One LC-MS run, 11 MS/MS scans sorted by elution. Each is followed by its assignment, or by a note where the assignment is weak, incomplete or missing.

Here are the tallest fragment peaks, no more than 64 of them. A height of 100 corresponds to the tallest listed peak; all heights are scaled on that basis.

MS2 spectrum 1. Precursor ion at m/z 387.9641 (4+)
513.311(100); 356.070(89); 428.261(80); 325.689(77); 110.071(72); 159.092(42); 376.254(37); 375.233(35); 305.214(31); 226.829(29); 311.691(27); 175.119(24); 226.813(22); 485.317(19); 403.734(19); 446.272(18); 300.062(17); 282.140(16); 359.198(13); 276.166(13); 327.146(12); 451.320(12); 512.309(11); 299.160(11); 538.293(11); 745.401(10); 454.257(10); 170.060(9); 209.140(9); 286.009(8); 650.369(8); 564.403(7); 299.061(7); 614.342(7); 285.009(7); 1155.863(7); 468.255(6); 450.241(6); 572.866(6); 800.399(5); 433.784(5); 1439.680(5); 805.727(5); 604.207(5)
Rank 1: no reliable match

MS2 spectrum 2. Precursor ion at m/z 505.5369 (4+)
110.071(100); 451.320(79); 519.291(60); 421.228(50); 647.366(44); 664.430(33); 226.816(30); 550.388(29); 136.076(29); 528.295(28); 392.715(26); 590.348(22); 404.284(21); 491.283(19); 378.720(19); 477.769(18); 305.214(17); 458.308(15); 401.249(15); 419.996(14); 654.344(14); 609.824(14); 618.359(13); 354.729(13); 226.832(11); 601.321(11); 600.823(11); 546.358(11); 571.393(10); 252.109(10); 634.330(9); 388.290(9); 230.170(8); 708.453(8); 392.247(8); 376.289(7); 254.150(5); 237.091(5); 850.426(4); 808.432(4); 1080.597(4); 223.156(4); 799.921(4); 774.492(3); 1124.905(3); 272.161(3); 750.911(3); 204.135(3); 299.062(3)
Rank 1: [TMTpro]-VN[Deamidated]AGHGLTYHNVK[TMTpro] [high, 98%]
Mass error: -0.5 ppm | Bond coverage: 12 of 12 | Stretches of unproven order: none
Fragment assignments: immonium H (110.07), y(1) (451.32), b(8)-H2O 2+ (519.29), b(6) 2+ (421.23), b(4) (647.37), y(3) (664.43), y(2) (550.39), immonium Y (136.08), b(8) 2+ (528.30), b(5) 2+ (392.72), b(3) (590.35), b(1) (404.28), b(7) 2+ (477.77), whole tag (305.21), y(4) 2+ (401.25), b(9) 2+ (609.82), y(8) 2+ (618.36), b(9)-H2O 2+ M+1 (601.32), b(9)-H2O 2+ (600.82), int HN (252.11), a(1) (376.29), int GLT-H2O (254.15), y(12) 2+ (808.43), y(12)-NH3 2+ (799.92), int GLT (272.16), y(11) 2+ (750.91)

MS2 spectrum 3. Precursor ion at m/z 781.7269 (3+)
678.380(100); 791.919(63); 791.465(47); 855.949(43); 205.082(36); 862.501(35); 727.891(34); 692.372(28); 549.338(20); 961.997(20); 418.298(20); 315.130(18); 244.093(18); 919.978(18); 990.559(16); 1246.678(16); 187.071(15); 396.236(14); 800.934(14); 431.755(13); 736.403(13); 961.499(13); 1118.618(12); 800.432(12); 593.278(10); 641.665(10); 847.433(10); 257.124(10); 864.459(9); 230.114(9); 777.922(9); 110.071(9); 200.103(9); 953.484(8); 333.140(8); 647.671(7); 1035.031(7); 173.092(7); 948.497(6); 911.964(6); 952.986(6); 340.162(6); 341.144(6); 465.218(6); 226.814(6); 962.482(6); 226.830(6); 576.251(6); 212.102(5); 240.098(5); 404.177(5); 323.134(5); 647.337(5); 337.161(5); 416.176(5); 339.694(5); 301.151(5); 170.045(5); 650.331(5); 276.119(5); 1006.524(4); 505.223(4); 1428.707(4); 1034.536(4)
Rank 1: [TMTpro]-LMEIAQQQHAQQQTAGADA [high, 99%]
Mass error: -0.9 ppm | Bond coverage: 17 of 18 | Stretches of unproven order: D18-A19
Fragment assignments: b(3) (678.38), b(11) 2+ (791.92), b(4) (791.47), b(12) 2+ (855.95), y(2) (205.08), b(5) (862.50), b(10) 2+ (727.89), b(9) 2+ (692.37), b(2) (549.34), b(14)-NH3 2+ (962.00), b(1) (418.30), y(4)-H2O (315.13), int GAD (244.09), b(13) 2+ (919.98), b(6) (990.56), b(8) (1246.68), y(2)-H2O (187.07), b(14)-H2O 2+ (961.50), b(7) (1118.62), b(12)-NH3 2+ (847.43), int QQ (257.12), int QT (230.11), immonium H (110.07), int AQ (200.10), y(4) (333.14), b(16) 2+ M+1 (1035.03), int TA (173.09), int QQHA (465.22), int QT-H2O (212.10), y(5) (404.18), int QHA (337.16), int QTA (301.15), y(3) (276.12), y(6) (505.22), b(16) 2+ (1034.54)

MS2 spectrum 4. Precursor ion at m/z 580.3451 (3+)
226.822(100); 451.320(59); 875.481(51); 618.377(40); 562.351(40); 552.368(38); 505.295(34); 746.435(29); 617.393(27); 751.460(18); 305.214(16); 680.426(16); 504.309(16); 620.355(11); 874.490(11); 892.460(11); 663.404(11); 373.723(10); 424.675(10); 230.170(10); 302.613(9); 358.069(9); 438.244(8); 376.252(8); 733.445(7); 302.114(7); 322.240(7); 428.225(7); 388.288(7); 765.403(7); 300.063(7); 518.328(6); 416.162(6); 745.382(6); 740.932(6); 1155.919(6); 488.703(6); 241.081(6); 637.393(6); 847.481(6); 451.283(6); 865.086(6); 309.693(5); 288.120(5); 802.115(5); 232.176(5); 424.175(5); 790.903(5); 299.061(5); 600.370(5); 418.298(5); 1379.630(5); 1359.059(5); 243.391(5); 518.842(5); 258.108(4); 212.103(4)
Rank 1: [TMTpro]-AQ[Deamidated]LQEIAQTK[TMTpro] [medium, 80%] / [TMTpro]-AQLQ[Deamidated]EIAQTK[TMTpro] [very low, 15%]
Fragment assignments (best match): y(1) (451.32), b(5) (875.48), b(3) (618.38), y(2) (552.37), b(2) (505.30), b(4) (746.44), y(4) (751.46), whole tag (305.21), y(3) (680.43), y(3)-NH3 (663.40), b(1) (376.25), a(5) (847.48), b(3)-H2O (600.37), int QE (258.11)

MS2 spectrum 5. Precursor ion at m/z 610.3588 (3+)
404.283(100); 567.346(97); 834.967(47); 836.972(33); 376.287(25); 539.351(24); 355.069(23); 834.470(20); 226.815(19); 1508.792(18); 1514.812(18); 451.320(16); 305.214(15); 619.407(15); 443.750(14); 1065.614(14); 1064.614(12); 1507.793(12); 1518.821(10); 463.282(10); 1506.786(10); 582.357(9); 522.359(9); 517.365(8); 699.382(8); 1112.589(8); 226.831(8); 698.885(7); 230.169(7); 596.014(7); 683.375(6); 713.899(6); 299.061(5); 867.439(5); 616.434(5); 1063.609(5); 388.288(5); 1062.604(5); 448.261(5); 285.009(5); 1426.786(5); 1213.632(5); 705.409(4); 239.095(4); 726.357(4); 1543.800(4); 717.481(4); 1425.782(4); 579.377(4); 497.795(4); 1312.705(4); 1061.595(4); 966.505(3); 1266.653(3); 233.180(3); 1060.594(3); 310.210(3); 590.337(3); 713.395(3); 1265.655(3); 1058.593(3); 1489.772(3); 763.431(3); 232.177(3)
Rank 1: [TMTpro]-VIVTPEVGEQK[TMTpro] with a sodium ion in place of a proton (+21.982 Da) (unlocalised) [fairly high, 90%]
Protein's organism: Bdellovibrio bacteriovorus
Fragment assignments: b(1) (404.28), a(1) (376.29), y(1) (451.32), whole tag (305.21), y(5) 2+ (443.75), b(2) (517.37), y(7) (1112.59), b(3) (616.43), y(10) M+1 (1426.79), y(8) (1213.63), b(4) (717.48), y(10) (1425.78), y(2) (579.38), y(9) (1312.71), y(10) 2+ (713.40)

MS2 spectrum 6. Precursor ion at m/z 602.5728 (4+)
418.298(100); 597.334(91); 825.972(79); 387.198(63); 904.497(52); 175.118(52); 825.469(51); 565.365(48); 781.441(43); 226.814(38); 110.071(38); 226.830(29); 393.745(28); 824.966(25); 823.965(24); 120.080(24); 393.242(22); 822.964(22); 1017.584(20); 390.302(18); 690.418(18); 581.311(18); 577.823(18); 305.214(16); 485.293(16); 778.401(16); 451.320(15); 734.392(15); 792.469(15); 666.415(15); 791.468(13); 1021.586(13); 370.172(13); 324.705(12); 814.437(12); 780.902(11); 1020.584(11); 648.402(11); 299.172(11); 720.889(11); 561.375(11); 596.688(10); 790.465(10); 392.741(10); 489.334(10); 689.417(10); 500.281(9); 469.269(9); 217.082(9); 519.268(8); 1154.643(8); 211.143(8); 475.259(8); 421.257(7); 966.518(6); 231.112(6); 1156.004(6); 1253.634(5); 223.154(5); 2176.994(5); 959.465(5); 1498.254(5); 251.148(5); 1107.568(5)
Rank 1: [TMTpro]-IFTDAN[Deamidated]GTQHIGLHPIPDR [fairly high, 90%]
Mass error: +0.2 ppm | Bond coverage: 15 of 18 | Stretches of unproven order: G7-Q9, P17-D18
Fragment assignments: b(1) (418.30), y(5) (597.33), y(3) (387.20), y(8) (904.50), y(1) (175.12), b(2) (565.37), b(4) (781.44), immonium H (110.07), immonium F (120.08), y(9) (1017.58), a(1) (390.30), y(10) 2+ (577.82), whole tag (305.21), y(14) 2+ (778.40), y(6) (734.39), b(3) (666.42), y(3)-NH3 (370.17), b(12) 2+ (780.90), b(3)-H2O (648.40), y(5) 2+ (299.17), y(13) 2+ (720.89), y(4) (500.28), int TD (217.08), y(14) 3+ (519.27), y(10) (1154.64), int PI (211.14), int HIGL (421.26), b(9) (1253.63), int HI-CO (223.15), int HI (251.15), b(8)-H2O (1107.57)

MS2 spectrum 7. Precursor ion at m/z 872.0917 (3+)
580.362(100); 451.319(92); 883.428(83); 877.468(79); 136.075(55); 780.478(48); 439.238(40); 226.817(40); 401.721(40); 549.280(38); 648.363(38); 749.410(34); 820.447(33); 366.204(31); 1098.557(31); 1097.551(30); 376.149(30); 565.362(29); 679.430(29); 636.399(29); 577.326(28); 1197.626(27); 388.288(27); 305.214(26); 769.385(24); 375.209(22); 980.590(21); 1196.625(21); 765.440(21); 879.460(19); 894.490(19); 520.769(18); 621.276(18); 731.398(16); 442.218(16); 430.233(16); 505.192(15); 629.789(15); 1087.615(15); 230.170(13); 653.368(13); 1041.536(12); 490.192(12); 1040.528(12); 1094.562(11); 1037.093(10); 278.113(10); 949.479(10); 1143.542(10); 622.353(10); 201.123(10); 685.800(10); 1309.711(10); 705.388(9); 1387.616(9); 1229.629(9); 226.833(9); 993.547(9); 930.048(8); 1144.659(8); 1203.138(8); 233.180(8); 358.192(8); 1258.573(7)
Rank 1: [TMTpro]-W[Dioxidation]VM[Oxidation]NPYDEYAVEEANK[TMTpro] [fairly high, 90%]
Mass error: -0.8 ppm | Bond coverage: 12 of 15 | Protein's organism: Bdellovibrio bacteriovorus | Stretches of unproven order: W1-V2, P5-Y6, Y9-A10
Fragment assignments: y(1) (451.32), b(4) (883.43), immonium Y (136.08), y(5)-NH3 2+ (439.24), int PYD (376.15), y(2) (565.36), y(3) (636.40), whole tag (305.21), b(3) (769.39), y(4) (765.44), y(5) (894.49), int PYDE (505.19), int NPYD (490.19), b(6) (1143.54), b(2) (622.35), b(3)-CH4SO (705.39), b(8) (1387.62), y(6) (993.55), b(7) (1258.57)

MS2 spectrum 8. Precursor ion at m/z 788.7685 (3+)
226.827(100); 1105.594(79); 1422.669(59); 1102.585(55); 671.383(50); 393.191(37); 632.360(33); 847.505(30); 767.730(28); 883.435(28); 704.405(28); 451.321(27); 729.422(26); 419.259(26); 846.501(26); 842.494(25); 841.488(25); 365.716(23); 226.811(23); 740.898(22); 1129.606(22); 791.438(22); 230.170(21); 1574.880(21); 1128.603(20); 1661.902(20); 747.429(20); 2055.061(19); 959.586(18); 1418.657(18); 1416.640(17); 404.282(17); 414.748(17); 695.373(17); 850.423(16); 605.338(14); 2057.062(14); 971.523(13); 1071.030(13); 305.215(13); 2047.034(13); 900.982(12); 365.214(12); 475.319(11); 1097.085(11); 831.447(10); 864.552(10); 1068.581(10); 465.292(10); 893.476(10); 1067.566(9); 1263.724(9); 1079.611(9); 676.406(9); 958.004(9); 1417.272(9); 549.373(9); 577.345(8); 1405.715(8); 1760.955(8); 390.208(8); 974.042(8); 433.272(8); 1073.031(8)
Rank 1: [TMTpro]-VAGQSVIFEGTEGLPAQISR picked at isotope +1 [fairly high, 90%]
Bond coverage: 8 of 19 | Stretches of unproven order: G3-S5, F8-E9, G10-E12, G13-L14, P15-R20
Fragment assignments: y(6) (671.38), b(6) M+1 (847.51), b(5)-H2O (729.42), b(6) (846.50), y(8) M+1 (842.49), y(8) (841.49), y(11) M+1 (1129.61), y(11) (1128.60), b(5) (747.43), b(7) (959.59), b(1) (404.28), whole tag (305.22), b(2) (475.32)

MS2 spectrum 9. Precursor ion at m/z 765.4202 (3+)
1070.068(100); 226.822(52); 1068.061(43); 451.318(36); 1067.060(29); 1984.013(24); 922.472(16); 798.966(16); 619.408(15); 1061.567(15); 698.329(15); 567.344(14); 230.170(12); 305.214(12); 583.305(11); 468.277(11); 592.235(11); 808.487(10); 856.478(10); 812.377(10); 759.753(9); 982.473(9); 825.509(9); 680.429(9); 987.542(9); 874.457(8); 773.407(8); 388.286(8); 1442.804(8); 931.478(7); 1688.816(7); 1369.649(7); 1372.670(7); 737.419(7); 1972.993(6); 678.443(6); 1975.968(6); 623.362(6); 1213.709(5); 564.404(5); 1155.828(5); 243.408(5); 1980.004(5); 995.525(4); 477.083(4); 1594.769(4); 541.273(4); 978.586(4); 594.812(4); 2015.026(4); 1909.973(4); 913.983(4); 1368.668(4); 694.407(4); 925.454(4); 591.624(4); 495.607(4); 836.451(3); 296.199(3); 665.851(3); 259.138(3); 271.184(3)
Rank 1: unidentified

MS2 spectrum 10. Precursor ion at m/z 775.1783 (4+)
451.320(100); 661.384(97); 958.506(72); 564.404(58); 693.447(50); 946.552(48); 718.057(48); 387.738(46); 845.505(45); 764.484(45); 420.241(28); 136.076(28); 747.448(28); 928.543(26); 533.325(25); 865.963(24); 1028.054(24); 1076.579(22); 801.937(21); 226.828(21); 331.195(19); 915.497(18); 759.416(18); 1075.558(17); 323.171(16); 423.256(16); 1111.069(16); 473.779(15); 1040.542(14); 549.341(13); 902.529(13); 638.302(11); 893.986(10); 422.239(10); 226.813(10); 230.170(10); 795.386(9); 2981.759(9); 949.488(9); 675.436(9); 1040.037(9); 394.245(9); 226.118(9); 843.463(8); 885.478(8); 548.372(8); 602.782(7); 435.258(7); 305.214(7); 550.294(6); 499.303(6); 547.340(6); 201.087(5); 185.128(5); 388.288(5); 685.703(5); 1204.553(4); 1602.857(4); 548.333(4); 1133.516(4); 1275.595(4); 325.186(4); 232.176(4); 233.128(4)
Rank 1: [TMTpro]-DIQLATPPQVGAPATEYAALAELK[TMTpro] plus a sodium ion in place of a proton (+21.982 Da), site not determined [fairly high, 90%]
Fragment assignments: y(1) (451.32), b(3) (661.38), y(2) (564.40), y(3) (693.45), b(6) (946.55), b(5) (845.51), y(4) (764.48), b(1) (420.24), immonium Y (136.08), b(6)-H2O (928.54), b(2) (533.33), y(14) 2+ (865.96), y(17) 2+ (1028.05), y(18) 2+ (1076.58), y(12) 2+ (801.94), y(15) 2+ (915.50), int PPQ (323.17), int PPQV (422.24), y(3)-H2O (675.44), int PQ (226.12), whole tag (305.21), int PPQVGA (550.29), int AE (201.09), int LA (185.13), y(12) (1602.86), int PQV (325.19)

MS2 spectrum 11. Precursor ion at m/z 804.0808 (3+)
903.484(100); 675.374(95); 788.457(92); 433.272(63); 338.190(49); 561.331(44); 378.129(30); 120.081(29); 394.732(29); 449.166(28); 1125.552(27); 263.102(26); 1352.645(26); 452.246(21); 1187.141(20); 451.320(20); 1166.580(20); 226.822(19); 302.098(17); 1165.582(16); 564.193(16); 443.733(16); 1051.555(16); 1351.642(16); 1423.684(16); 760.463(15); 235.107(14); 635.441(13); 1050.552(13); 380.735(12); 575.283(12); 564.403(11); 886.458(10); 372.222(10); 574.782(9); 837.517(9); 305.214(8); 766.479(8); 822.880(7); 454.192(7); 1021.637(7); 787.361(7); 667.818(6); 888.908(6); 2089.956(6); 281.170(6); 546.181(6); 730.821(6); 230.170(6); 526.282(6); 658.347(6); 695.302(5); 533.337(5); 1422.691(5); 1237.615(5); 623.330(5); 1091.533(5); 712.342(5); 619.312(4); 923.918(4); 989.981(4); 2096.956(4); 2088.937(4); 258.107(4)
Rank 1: [TMTpro]-QQNIDFDADALAMALK[TMTpro] plus a calcium ion in place of two protons (+37.947 Da), site not determined [fairly high, 90%]
Protein's organism: Bdellovibrio bacteriovorus
Fragment assignments: b(5) (903.48), b(3) (675.37), b(4) (788.46), b(1) (433.27), b(2) (561.33), int DFD (378.13), immonium F (120.08), int DFDA (449.17), int DF (263.10), y(1) (451.32), b(7) M+1 (1166.58), b(7) (1165.58), b(6) M+1 (1051.56), a(4) (760.46), int DF-CO (235.11), y(3) (635.44), b(6) (1050.55), y(2) (564.40), b(5)-NH3 (886.46), y(5) (837.52), whole tag (305.21), y(4) (766.48), y(7) (1021.64), b(3)-NH3 (658.35), a(2) (533.34), y(9) 2+ (623.33)

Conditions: The digest was prepared with trypsin. Acquisition was done on Orbitrap Fusion Lumos.